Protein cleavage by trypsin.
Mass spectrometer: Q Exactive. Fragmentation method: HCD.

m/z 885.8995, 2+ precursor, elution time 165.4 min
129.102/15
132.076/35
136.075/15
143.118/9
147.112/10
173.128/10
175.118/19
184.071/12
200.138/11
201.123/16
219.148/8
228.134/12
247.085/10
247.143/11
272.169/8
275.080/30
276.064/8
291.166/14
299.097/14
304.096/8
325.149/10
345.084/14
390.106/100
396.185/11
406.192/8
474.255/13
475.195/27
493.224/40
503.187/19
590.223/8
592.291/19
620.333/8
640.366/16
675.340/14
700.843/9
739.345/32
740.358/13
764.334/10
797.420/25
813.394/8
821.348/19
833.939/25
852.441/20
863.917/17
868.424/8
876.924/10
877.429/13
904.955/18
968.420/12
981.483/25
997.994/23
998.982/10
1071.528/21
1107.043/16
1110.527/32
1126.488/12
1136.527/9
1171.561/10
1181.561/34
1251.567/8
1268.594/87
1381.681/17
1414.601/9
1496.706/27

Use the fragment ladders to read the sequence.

The precursor ion (m/z 885.8995, charge 2+) has a neutral mass of 1769.784 Da.

Reading the y ions from the C-terminus, with water plus a proton (19.018) as the start:
y1 147.112: +128.094 = K
y3 291.166: +144.054 = a mass that would fit G + S
y4 406.192: +115.026 = D
y5 493.224: +87.032 = S
y6 592.291: +99.067 = V
y8 852.441: +260.150 = a mass that would fit F + L/I
y9 981.483: +129.042 = E
y10 1110.527: +129.044 = E
y11 1181.561: +71.034 = A
y12 1268.594: +87.033 = S
y13 1381.681: +113.087 = L/I
y14 1496.706: +115.025 = D
Step from the last y ion to MH+: 274.09 = a mass that would fit C(+57.02) + N

b series (read from the N-terminus; start 1.007, a proton):
b2 275.080: +274.073 = a mass that would fit C(+57.02) + N
b3 390.106: +115.026 = D
b4 503.187: +113.081 = L/I
b5 590.223: +87.036 = S

What the steps support is (274.073 Da)DLSAEE(260.150 Da)VSD(144.054 Da)K; they leave the rest open. I and L are not distinguished.

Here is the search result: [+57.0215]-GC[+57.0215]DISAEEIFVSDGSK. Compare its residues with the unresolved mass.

[+57.0215]-GC[+57.0215] weighs 274.074, for the gap of 274.073.
IF weighs 260.152, for the gap of 260.150.
GS weighs 144.053, for the gap of 144.054.
Calculated mass 1769.778 Da; observed 1769.784 Da.

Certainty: 85%
Assigned peaks: 129.102 is y1-H2O; 147.112 is y1; 173.128 is int IS-CO; 201.123 is int IS; 219.148 is int FV-CO; 247.085 is a2; 247.143 is int FV; 275.080 is b2; 276.064 is int C[+57.0215]D; 291.166 is y3; 390.106 is b3; 406.192 is y4; 475.195 is a4; 493.224 is y5; 503.187 is b4; 590.223 is b5; 592.291 is y6; 852.441 is y8; 981.483 is y9; 1110.527 is y10; 1181.561 is y11; 1251.567 is y12-NH3; 1268.594 is y12; 1381.681 is y13; 1496.706 is y14